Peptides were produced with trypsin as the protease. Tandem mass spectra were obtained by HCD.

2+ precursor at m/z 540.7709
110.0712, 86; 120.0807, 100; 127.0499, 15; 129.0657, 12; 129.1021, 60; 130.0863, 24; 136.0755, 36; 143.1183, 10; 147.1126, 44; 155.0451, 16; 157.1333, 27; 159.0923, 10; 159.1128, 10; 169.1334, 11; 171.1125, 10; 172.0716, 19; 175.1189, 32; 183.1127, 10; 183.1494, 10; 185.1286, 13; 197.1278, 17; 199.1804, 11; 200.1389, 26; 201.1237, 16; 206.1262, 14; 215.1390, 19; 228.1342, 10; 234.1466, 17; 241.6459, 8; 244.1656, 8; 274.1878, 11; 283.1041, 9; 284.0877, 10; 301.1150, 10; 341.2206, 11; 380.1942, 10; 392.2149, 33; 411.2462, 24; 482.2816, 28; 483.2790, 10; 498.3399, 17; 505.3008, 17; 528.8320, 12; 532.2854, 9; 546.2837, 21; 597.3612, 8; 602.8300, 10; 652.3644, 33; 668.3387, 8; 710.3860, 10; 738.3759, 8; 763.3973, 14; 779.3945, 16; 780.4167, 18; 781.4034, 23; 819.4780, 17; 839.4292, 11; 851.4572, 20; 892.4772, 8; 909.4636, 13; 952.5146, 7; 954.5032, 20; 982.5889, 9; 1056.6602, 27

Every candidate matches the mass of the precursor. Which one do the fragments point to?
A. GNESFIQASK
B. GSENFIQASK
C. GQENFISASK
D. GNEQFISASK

(D)

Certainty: 99%
Interpreted peaks: 120.0807 [imm(F)], 129.1021 [y1-H2O+], 130.0863 [y1-NH3+], 147.1126 [y1+], 155.0451 [b2-NH3+], 172.0716 [b2+], 234.1466 [y2+], 283.1041 [b3-H2O+], 284.0877 [b3-NH3+], 301.1150 [b3+], 392.2149 [y4+], 505.3008 [y5+], 652.3644 [y6+], 763.3973 [y7-NH3+], 780.4167 [y7+], 909.4636 [y8+]